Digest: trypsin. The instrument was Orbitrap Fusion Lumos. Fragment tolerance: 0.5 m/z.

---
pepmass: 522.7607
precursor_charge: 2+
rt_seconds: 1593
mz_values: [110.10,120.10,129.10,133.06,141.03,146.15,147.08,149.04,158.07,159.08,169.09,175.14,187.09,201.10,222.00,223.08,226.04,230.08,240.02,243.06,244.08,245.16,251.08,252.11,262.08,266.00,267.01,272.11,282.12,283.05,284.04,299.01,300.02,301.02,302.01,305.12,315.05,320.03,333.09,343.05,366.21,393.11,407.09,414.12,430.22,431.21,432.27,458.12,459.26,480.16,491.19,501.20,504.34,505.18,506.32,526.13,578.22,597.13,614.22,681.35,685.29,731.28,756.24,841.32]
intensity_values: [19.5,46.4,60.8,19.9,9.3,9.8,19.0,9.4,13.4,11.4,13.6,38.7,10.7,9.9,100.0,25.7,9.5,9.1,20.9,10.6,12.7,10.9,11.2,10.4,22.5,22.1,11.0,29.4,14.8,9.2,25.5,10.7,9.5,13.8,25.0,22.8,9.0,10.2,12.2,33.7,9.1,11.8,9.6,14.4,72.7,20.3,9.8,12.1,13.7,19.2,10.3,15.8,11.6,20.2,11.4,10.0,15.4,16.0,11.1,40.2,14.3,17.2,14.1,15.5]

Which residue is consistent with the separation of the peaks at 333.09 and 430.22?
Gap: 97.13 | Match: proline (P) | Residue mass: 97.05

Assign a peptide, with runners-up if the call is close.
QC[+57.0215]AALAPADK (firm)

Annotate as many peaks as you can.
129.10 y1-H2O; 147.08 y1; 244.08 y2-H2O; 251.08 y5(2+); 262.08 y2; 272.11 b2-NH3; 333.09 y3; 343.05 b3-NH3 or y7(2+); 414.12 b4-NH3; 430.22 y4; 501.20 y5; 614.22 y6; 685.29 y7

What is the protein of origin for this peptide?
Ferrichrome outer membrane transporter/phage receptor (fhuA, P06971), residues 361 to 370.